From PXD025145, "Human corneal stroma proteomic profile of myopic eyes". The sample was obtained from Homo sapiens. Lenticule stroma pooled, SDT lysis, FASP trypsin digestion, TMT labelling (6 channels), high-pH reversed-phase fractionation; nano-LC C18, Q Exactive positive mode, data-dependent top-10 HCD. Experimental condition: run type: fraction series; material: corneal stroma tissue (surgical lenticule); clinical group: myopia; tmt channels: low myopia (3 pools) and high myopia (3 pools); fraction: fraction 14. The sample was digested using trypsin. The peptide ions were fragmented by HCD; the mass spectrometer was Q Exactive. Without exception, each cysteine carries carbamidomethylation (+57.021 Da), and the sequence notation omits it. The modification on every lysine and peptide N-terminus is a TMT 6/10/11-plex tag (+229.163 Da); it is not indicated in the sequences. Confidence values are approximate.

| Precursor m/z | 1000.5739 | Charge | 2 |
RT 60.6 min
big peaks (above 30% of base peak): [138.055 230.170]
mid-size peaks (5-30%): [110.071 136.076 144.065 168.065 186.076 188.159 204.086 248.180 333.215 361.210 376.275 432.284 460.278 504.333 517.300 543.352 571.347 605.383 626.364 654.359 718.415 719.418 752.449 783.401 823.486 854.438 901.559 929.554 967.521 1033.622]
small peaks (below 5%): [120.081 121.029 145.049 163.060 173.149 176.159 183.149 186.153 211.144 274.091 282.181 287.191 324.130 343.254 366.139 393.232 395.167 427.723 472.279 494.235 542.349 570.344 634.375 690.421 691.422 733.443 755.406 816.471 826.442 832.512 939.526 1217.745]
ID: MVGHEALPLAFTQK, confident, 99%
Mods: only the fixed ones
Molecular formula: C86[13C]8H152N20[15N]2O23S
Explained intensity: 47%
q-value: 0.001
Termini: one end was not made by the enzyme
Order not shown by the fragments: P8-L9
Assignments: {"imm. H": 110.07, "imm. F": 120.08, "whole tag": 230.17, "internal-ALP": 282.18, "internal-GHE": 324.13, "a_1": 333.22, "b_1": 361.21, "y_1": 376.28, "internal-GHEA": 395.17, "a_2": 432.28, "b_2": 460.28, "y_2": 504.33, "b_3": 517.30, "y_3": 605.38, "a_4": 626.36, "b_4": 654.36, "y_4": 752.45, "a_5": 755.41, "b_5": 783.40, "y_5": 823.49, "a_6": 826.44, "b_6": 854.44, "a_7": 939.53, "b_7": 967.52, "y_7": 1033.62, "y_9": 1217.75}